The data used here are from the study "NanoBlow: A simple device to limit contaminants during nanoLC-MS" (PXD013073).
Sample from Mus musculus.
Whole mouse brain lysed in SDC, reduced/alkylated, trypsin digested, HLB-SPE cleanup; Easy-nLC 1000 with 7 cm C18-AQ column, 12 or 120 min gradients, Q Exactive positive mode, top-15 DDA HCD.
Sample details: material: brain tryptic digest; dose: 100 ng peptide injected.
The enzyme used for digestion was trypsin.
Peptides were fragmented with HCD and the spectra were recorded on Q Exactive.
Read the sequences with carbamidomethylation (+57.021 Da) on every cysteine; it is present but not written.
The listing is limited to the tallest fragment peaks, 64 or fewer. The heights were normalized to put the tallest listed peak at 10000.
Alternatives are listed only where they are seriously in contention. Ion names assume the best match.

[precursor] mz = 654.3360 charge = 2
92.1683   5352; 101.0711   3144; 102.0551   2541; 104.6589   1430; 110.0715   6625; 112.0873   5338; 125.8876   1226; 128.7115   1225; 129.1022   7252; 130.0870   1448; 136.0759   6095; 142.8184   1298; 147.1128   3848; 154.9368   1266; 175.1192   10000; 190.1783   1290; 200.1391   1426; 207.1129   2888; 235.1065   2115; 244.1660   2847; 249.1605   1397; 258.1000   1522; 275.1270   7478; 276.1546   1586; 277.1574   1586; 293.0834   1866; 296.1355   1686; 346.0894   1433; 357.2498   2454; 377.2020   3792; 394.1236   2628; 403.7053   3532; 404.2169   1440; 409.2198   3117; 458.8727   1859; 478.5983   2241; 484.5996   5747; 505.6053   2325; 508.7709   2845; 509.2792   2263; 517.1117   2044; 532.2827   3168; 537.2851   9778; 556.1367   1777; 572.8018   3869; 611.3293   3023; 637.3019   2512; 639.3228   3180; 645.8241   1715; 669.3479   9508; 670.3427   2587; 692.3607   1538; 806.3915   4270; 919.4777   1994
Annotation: 175.1192 is y1 | 532.2827 is y4 | 669.3479 is y5 | 806.3915 is y6 | 403.7053 is y6^2+ | 919.4777 is y7 | 508.7709 is y8^2+ | 537.2851 is y9^2+ | 572.8018 is y10^2+ | 235.1065 is b2 | 639.3228 is b6 | 207.1129 is a2 | 611.3293 is a6 | 645.8241 is precursor-17^2+ | 275.1270 is HH internal | 101.0711 is imm(Q) | 110.0715 is imm(H) | 112.0873 is imm(R-17) | 136.0759 is imm(Y)
Best candidate: YAGPLHHQTQR
Posterior probability: 99%
PTMs: none; Elemental formula: C57H86N20O16; Monoisotopic mass: 1306.6531 Da; Error: +3.3 ppm; Explained intensity: 53%; Protein: ELAV-like protein 3 (Elavl3, Q60900); Position in protein: 226-236; Taxon: Mus musculus; Residues whose order the peaks leave open: Q8-Q10